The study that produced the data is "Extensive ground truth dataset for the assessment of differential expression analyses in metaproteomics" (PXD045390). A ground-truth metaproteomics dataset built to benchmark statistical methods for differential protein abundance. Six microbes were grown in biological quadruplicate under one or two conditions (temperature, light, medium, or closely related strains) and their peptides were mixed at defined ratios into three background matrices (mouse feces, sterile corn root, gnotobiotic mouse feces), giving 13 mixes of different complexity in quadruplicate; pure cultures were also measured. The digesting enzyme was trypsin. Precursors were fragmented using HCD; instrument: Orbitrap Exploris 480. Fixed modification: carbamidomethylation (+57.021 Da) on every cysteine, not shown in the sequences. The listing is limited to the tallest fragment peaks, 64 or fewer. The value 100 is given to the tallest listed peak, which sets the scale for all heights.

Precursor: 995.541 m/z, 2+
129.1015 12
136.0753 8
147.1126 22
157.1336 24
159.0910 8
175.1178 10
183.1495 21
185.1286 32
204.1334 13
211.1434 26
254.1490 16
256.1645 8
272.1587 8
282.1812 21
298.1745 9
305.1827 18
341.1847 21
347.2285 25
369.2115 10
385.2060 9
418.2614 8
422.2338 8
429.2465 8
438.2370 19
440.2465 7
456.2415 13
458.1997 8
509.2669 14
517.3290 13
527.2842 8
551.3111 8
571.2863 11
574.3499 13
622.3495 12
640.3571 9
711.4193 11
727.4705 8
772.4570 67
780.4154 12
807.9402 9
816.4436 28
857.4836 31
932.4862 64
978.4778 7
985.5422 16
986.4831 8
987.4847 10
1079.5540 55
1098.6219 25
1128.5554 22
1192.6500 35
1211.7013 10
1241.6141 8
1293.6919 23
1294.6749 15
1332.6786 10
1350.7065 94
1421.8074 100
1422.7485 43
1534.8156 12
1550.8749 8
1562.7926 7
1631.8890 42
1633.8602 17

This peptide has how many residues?
Number of residues: 20.

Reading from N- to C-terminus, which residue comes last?
K (lysine).

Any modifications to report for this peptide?
No, none.

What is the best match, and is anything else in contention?
ALSSPLAGTLFCPTGGISLK
Certainty: 0.98

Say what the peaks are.
y1-18 (129.1015); y1 (147.1126); a2 (157.1336); int(PL-28) (183.1495); b2 (185.1286); int(PL) (211.1434); b3-18 (254.1490); b3 (272.1587); int(PLA) (282.1812); int(SPL) (298.1745); b4-18 (341.1847); y3 (347.2285); int(SPLA) (369.2115); int(LSSP) (385.2060); b5-18 (438.2370); int(PLAGT) (440.2465); b5 (456.2415); y5 (517.3290); b6-18 (551.3111); y6 (574.3499); b7-18 (622.3495); b7 (640.3571); y8 (772.4570); b9-18 (780.4154); y16-17^2 (807.9402); y16^2 (816.4436); y9 (932.4862); y10 (1079.5540); y11 (1192.6500); y12 (1293.6919); y13-18 (1332.6786); y13 (1350.7065); y15 (1534.8156); y16 (1631.8890)

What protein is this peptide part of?
2-dehydro-3-deoxyphosphogluconate aldolase (eda, Q1MBN2, Rhizobium johnstonii), residues 148 to 167 (not unique: other genes encoding it, 11).